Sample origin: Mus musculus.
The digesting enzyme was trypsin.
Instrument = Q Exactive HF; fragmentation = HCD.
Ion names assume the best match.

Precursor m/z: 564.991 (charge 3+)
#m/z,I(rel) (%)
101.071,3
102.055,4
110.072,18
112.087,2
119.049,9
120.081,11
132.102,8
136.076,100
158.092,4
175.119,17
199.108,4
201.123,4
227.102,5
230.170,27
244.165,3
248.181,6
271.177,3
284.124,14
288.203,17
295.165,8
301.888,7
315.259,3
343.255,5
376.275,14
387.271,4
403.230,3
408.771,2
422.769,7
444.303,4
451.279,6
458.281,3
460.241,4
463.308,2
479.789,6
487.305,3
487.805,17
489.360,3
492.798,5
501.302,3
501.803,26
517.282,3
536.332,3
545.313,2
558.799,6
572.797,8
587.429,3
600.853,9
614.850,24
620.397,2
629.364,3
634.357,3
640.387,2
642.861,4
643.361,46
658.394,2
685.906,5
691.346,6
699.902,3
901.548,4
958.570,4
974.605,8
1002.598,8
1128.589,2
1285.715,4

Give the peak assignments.
101.071 imm. Q; 102.055 imm. E; 132.102 y1; 136.076 imm. Y; 199.108 int TP; 227.102 int PE; 230.170 intact tag; 284.124 int PEG; 295.165 y2; 422.769 b3²⁺; 451.279 b4²⁺; 492.798 b5-H2O²⁺; 501.803 b5²⁺; 587.429 b1; 614.850 b7²⁺; 634.357 b8-H2O²⁺; 643.361 b8²⁺; 699.902 b9²⁺; 901.548 b4; 974.605 a5; 1002.598 b5; 1285.715 b8

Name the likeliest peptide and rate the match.
[TMT6plex]-K[TMT6plex]QEGTPEGLYL
How sure: 0.99

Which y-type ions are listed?
y1 and y2.